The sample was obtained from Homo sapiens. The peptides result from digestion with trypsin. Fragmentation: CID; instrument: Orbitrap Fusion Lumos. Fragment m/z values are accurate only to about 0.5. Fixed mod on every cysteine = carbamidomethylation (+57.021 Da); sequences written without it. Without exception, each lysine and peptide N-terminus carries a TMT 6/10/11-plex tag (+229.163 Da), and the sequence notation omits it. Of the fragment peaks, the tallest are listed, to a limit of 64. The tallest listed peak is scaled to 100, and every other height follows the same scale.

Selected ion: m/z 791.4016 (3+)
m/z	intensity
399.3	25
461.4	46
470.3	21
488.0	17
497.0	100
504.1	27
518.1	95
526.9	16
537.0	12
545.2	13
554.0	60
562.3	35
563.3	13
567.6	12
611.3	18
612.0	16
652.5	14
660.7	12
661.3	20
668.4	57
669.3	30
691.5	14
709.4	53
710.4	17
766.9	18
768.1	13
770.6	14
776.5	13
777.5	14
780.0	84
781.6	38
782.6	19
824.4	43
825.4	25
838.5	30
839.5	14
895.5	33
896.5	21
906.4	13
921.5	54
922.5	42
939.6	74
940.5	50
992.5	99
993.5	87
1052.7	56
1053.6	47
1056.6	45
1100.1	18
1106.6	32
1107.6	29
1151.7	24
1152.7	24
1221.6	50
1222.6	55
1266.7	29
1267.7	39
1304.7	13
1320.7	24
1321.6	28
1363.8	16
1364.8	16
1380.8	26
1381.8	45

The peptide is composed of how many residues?
Number of residues: 18.

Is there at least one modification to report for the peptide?
No, none.

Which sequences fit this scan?
YFQIGTIVDNPADFYHSR
Confidence: 99%
Not ruled out: n/a

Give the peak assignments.
497.0 is y8^2, 992.5 is y8, 939.6 is b6, 554.0 is y9^2, 668.4 is b3, 1052.7 is b7, 921.5 is b6-18, 709.4 is y5, 1221.6 is y10, 940.5 is b6 isotope, 1053.6 is b7 isotope, 824.4 is y6, 781.6 is b4, 562.3 is y4, 895.5 is y7, 1106.6 is y9, 669.3 is b3 isotope, 838.5 is b5, 1266.7 is b9, 1380.8 is b10, 825.4 is y6 isotope, 399.3 is y3, 1320.7 is y11, 1151.7 is b8, 896.5 is y7 isotope, 782.6 is b4 isotope, 611.3 is y10^2, 710.4 is y5 isotope, 1364.8 is b10-17 isotope, 1363.8 is b10-17, 839.5 is b5 isotope, 563.3 is y4 isotope

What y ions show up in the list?
y3, y4, y5, y6, y7, y8, y9, y10 and y11.